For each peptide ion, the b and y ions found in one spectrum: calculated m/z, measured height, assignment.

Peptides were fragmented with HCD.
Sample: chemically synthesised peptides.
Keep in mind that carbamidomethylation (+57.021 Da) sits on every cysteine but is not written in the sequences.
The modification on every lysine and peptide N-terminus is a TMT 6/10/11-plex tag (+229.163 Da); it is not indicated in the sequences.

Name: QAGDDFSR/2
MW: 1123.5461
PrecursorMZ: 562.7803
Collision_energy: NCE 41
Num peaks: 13
175.119 749 y1+
262.151 70 y2+
358.229 340 b1+
409.219 789 y3+
429.266 170 b2+
486.287 130 b3+
524.246 400 y4+
601.314 340 b4+
696.295 50 y6+
716.341 999 b5+
767.332 200 y7+
863.410 80 b6+
950.442 80 b7+

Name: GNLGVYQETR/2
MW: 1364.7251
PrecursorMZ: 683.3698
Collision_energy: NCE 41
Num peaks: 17
175.119 969 y1+
276.167 490 y2+
287.192 200 b1+
401.235 500 b2+
405.209 50 y3+
514.319 160 b3+
533.268 70 y4+
571.340 999 b4+
670.409 799 b5+
696.331 140 y5+
795.400 50 y6+
833.472 320 b6+
852.421 220 y7+
961.530 120 b7+
965.505 100 y8+
1079.548 60 y9+
1090.573 60 b8+

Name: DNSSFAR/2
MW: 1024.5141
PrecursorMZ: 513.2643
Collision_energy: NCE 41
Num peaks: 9
175.119 999 y1+
246.156 90 y2+
345.197 280 b1+
459.240 150 b2+
546.272 310 b3+
633.304 699 b4+
681.331 669 y6+
780.373 320 b5+
851.410 110 b6+